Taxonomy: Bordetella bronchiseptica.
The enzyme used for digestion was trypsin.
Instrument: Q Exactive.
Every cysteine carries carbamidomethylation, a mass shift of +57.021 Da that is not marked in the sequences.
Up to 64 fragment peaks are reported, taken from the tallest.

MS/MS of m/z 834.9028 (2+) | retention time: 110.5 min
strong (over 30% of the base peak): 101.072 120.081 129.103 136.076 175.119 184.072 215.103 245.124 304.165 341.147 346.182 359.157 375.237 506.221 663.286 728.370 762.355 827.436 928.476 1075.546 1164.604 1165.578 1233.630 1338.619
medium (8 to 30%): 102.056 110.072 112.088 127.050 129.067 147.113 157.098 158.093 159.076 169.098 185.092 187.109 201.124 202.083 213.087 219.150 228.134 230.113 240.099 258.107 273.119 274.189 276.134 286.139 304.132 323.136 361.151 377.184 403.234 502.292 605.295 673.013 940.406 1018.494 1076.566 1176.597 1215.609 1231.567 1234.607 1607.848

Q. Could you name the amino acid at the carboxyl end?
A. The residue is arginine (R).

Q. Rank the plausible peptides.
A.
1. GSGAYGTFTVTHDISR - high

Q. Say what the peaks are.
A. imm F at 120.081 | y1 at 175.119 | imm Y at 136.076 | y11 at 1233.630 | y9 at 1075.546 | y2-NH3 at 245.124 | y3 at 375.237 | y7 at 827.436 | b3-H2O at 184.072 | y8 at 928.476 | y6 at 728.370 | imm H at 110.072 | b3 at 202.083 | b4 at 273.119 | y10 at 1176.597 | y1-NH3 at 158.093 | imm R-NH3 at 112.088 | b2-H2O at 127.050 | y11-H2O at 1215.609

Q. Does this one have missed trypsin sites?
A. There are none.

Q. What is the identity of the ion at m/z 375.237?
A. What appears at m/z 375.237 is y3, namely the last 3 residues (ISR), charge 1+.